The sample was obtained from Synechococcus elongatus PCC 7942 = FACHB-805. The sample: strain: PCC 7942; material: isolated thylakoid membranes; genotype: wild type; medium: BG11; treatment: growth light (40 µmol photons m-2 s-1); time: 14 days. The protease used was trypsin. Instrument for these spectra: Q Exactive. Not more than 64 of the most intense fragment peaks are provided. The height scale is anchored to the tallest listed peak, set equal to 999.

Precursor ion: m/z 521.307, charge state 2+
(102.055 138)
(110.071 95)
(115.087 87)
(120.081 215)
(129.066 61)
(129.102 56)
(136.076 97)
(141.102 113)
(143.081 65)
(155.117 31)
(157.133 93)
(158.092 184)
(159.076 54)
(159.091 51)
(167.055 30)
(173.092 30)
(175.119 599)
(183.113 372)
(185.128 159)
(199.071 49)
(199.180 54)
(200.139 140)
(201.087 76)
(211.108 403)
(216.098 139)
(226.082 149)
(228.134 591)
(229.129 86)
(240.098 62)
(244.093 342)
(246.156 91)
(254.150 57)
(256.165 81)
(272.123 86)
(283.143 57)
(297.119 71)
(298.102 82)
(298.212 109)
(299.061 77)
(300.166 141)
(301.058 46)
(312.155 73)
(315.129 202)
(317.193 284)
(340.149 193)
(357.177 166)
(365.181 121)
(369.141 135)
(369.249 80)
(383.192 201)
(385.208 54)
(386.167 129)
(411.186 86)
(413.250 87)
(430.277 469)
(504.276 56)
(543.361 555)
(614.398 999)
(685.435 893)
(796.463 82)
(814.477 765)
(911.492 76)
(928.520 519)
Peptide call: INEAALLAAR (toss-up, 50%) / LNEAAILAAR (toss-up, 50%)
Observed mass: 1040.599 Da
Interpreted peaks under the best match: {"102.055": "imm(E)", "115.087": "int(AA-CO)", "143.081": "int(AA)", "157.133": "int(AL-CO)", "158.092": "y(1)-NH3", "173.092": "int(EA-CO)", "175.119": "y(1)", "185.128": "int(AL)", "200.139": "a(2)", "201.087": "int(EA)", "211.108": "b(2)-NH3", "216.098": "int(NE-CO)", "226.082": "int(NE-H2O)", "228.134": "b(2)", "229.129": "y(2)-NH3", "244.093": "int(NE)", "246.156": "y(2)", "256.165": "int(AAL)", "272.123": "int(EAA)", "297.119": "int(NEA-H2O)", "298.212": "int(ALL)", "300.166": "y(3)-NH3", "315.129": "int(NEA)", "317.193": "y(3)", "340.149": "b(3)-NH3", "357.177": "b(3)", "369.249": "int(AALL)", "385.208": "int(EAAL)", "386.167": "int(NEAA)", "411.186": "b(4)-NH3", "413.250": "y(4)-NH3", "430.277": "y(4)", "543.361": "y(5)", "614.398": "y(6)", "685.435": "y(7)", "796.463": "b(8)", "814.477": "y(8)", "911.492": "y(9)-NH3", "928.520": "y(9)"}